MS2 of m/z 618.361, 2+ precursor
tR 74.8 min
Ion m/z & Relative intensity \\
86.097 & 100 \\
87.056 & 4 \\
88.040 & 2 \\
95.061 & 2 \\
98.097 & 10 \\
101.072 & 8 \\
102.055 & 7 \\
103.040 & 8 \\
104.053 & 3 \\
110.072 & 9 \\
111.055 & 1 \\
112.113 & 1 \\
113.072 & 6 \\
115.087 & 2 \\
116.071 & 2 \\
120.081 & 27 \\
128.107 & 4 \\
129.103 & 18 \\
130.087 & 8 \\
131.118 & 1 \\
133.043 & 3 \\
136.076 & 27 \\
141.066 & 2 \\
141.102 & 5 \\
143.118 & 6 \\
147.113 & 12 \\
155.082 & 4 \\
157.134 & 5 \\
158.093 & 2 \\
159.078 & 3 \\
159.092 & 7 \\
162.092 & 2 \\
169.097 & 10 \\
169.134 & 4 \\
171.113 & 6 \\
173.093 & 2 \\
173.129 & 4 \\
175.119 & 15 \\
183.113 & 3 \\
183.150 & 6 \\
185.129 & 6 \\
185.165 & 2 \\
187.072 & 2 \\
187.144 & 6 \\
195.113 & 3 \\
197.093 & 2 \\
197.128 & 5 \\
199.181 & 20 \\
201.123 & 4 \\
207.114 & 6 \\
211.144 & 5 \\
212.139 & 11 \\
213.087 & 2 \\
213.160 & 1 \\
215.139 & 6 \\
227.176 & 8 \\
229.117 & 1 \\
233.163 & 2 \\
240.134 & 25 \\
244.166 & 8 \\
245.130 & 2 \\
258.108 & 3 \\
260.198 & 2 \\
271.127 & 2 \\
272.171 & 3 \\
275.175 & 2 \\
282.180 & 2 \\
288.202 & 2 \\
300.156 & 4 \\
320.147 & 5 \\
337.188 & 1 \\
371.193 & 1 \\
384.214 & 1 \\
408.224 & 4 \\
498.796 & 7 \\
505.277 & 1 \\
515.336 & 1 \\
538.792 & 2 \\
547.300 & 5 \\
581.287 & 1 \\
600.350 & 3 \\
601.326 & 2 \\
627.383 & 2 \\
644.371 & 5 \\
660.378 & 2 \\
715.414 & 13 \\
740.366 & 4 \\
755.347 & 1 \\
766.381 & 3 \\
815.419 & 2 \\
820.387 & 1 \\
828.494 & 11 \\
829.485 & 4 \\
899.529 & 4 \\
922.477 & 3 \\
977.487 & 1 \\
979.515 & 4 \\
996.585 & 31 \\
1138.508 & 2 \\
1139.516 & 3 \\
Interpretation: [Delta:H(2)C(2)]-VNPALAELNLR
Probability: 0.85
Monoisotopic mass: 1234.7034 Da
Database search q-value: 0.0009
Protein: Ribonuclease inhibitor (RNH1, P13489)
Protein's organism: Homo sapiens
Observed mass: 1234.707 Da
Annotation: [(175.119, "y1"), (288.202, "y2"), (515.336, "y4"), (644.371, "y5"), (715.414, "y6"), (828.494, "y7"), (899.529, "y8"), (996.585, "y9"), (498.796, "y9++"), (240.134, "b2"), (337.188, "b3"), (408.224, "b4"), (158.093, "y1-NH3"), (547.300, "y10-NH3++"), (98.097, "a1"), (212.139, "a2"), (282.180, "int. PAL"), (86.097, "L/I immonium"), (87.056, "N immonium"), (102.055, "E immonium")]

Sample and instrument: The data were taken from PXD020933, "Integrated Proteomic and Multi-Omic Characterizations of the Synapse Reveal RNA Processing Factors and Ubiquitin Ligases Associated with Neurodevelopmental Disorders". Organisms in this study: Homo sapiens and Mus musculus. Experimental condition: strain: hiPSC-derived induced neurons; material: induced neurons; time: 3 weeks; extract: postsynaptic density fraction. For digestion, trypsin was used. Recorded with HCD fragmentation (instrument: Q Exactive).